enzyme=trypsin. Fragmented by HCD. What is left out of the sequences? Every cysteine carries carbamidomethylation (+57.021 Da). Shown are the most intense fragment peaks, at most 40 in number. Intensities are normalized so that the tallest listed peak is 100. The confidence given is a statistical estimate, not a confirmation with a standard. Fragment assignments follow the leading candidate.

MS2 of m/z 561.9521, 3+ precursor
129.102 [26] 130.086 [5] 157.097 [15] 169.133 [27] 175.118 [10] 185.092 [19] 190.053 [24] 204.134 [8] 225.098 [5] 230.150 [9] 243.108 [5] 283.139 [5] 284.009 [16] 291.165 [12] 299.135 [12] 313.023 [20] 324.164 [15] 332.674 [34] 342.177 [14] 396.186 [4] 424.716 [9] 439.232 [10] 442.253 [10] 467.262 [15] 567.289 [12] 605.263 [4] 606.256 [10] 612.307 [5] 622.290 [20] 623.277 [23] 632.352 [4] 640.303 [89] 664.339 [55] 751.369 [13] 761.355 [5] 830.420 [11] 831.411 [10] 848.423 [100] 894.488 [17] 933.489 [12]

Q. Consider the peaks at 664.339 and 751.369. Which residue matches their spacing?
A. Peak-to-peak difference 87.030; matches serine (S), residue mass 87.032.

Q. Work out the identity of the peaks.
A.
175.118 y1
567.289 y4
664.339 y5
332.674 y5 2+
751.369 y6
848.423 y7
424.716 y7 2+
243.108 b2
342.177 b3
439.232 b4
640.303 b7
830.420 y7-H2O
225.098 b2-H2O
324.164 b3-H2O
622.290 b7-H2O
623.277 b7-NH3
612.307 a7
157.097 internal-PS-CO
185.092 internal-PS
299.135 internal-PSGG
396.186 internal-PSGGP

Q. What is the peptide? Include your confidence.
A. QNVPSGGPVPSPQTYR, probability 0.99

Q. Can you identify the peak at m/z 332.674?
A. m/z 332.674 is y5 2+: the last 5 residues (PQTYR), charge 2+.

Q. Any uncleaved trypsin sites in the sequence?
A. It has none.